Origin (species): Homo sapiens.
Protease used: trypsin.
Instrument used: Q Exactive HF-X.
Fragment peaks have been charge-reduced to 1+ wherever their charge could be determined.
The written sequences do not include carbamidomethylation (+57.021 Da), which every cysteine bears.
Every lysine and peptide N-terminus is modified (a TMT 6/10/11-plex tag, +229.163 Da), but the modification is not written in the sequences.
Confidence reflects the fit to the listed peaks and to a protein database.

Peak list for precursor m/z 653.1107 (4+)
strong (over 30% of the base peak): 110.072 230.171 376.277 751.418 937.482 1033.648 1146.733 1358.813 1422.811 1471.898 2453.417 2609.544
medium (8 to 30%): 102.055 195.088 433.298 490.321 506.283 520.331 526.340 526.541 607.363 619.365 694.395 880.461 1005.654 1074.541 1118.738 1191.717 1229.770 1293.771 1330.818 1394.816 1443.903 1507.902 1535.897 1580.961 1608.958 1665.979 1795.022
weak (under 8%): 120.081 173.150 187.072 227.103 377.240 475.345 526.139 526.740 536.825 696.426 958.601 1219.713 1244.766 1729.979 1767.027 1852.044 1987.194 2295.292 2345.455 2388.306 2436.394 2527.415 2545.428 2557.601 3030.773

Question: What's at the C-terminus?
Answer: It is lysine (K).

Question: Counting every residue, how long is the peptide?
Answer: 18 residues long.

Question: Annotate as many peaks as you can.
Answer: 376.28 is y1 +K, 433.30 is y2 +G, 520.33 is y3 +S, 607.36 is y4 +S, 694.40 is y5 +S, 751.42 is y6 +G, 880.46 is y7 +E, 937.48 is y8 +G, 1074.54 is y9 +H, 377.24 is b1 +F, 506.28 is b2 +E, 619.37 is b3 +L, 1033.65 is b5 +GK, 1146.73 is b6 +L, 1293.77 is b7 +M(ox), 1422.81 is b8 +E, 1535.90 is b9 +L, 1729.98 is b11 +HG, 1229.77 is b7-CH4SO, 1358.81 is b8-CH4SO, 1471.90 is b9-CH4SO, 1608.96 is b10-CH4SO, 1665.98 is b11-CH4SO, 1795.02 is b12-CH4SO, 1852.04 is b13-CH4SO, 1005.65 is a5, 1118.74 is a6, 1394.82 is a8, 1507.90 is a9, 187.07 is int GE, 195.09 is int HG, 102.06 is immonium E, 110.07 is immonium H, 120.08 is immonium F, 230.17 is tag ion

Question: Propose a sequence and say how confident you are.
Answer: FELGKLM(ox)ELHGEGSSSGK (prob. 99%)